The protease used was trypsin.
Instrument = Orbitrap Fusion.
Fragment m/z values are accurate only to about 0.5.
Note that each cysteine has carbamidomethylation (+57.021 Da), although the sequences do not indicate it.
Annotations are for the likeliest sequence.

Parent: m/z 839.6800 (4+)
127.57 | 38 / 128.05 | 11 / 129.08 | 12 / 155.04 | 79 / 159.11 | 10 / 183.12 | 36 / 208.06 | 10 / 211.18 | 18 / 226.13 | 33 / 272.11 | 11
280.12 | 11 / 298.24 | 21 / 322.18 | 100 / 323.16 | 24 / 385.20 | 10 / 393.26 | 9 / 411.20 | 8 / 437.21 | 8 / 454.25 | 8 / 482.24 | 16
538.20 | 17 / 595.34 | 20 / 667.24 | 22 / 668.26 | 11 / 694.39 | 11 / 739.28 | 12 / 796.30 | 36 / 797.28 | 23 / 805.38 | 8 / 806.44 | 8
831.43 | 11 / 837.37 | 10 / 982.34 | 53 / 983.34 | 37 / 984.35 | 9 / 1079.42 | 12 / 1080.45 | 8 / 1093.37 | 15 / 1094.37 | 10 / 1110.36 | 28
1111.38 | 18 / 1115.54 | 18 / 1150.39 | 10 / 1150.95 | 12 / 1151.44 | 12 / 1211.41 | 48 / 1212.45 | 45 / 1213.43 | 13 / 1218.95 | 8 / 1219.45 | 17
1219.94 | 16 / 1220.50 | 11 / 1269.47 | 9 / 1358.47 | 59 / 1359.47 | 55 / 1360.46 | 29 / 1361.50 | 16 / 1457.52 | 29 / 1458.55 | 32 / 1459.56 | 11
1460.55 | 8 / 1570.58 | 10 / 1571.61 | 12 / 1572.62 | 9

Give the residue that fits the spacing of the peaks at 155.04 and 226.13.
The residue mass of alanine (A) is 71.04, which matches the gap of 71.09.

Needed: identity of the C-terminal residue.
The residue is arginine (R).

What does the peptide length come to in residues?
Length: 30 residues.

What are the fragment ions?
ion	m/z
y2 +FR	322.18
y3 +D	437.21
y4 +T	538.20
y5 +E	667.24
y6 +E	796.30
y7 +W	982.34
y8 +Q	1110.36
y9 +T	1211.41
y10 +F	1358.47
y11 +V	1457.52
y12 +L	1570.58
y19^2	1150.95
y20^2 +H	1219.45
b2 +GP	155.04
b3 +A	226.13
y8-17	1093.37
b3-18	208.06
immonium W	159.11
y5 iso1	668.26
y6 iso1	797.28
y7 iso1	983.34
y8-17 iso1	1094.37
y8 iso1	1111.38
y9 iso1	1212.45
y10 iso1	1359.47
y11 iso1	1458.55
y12 iso1	1571.61

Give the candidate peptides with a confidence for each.
GPAPLSLALVHANVSDDKLVFTQWEETDFR
Probability correct: 0.99
Alternatives: none close

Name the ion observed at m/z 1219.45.
For m/z 1219.45, the assignment is y20^2: the last 20 residues (HANVSDDKLVFTQWEETDFR), charge 2+.

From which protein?
Cytochrome b6-f complex iron-sulfur subunit (petC, Q114L6), residues 142 to 171.

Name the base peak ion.
Peak m/z 322.18 -> y2: the last 2 residues (FR), charge 1+.

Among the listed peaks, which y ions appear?
y2, y3, y4, y5, y6, y7, y8, y9, y10, y11, y12, y19 and y20.